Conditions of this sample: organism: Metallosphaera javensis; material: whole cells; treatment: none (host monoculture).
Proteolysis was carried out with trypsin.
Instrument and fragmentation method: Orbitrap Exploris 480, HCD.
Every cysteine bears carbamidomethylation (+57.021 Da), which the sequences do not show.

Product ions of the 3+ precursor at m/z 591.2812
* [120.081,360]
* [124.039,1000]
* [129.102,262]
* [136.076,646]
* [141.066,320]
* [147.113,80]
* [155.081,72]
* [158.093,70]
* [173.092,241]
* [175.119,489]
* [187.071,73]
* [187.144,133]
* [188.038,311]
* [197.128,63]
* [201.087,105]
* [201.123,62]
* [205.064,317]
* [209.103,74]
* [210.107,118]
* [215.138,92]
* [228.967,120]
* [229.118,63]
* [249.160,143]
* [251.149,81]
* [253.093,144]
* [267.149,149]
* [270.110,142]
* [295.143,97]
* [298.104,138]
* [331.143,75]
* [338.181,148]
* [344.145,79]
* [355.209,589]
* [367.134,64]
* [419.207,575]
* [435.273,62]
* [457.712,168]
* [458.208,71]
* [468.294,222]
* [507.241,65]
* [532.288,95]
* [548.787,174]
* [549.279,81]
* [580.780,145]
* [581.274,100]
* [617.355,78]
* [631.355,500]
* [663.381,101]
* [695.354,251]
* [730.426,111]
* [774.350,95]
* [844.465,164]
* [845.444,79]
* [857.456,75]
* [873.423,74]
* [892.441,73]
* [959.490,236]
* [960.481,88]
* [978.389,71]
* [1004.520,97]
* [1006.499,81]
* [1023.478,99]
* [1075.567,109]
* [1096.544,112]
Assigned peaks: 175.119 -> y1 +R; 419.207 -> y3 +PM[Oxidation]; 210.107 -> y3++; 532.288 -> y4 +I; 695.354 -> y5 +Y; 1023.478 -> y8 +DNV; 580.780 -> y9++ +H; 205.064 -> b2 +GM[Oxidation]; 158.093 -> y1-NH3; 355.209 -> y3-CH4SO; 468.294 -> y4-CH4SO; 631.355 -> y5-CH4SO; 730.426 -> y6-CH4SO; 844.465 -> y7-CH4SO; 959.490 -> y8-CH4SO; 141.066 -> b2-CH4SO; 367.134 -> int HDN; 120.081 -> imm F; 136.076 -> imm Y
Top candidate: GM[Oxidation]FFIHDNVYIPM[Oxidation]R
Conf.: 0.99
Molecular formula: C81H118N20O21S2
Calculated monoisotopic mass: 1770.8222 Da
Precursor error: -0.2 ppm
Matched intensity: 48%
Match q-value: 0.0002
Neutral mass: 1770.822 Da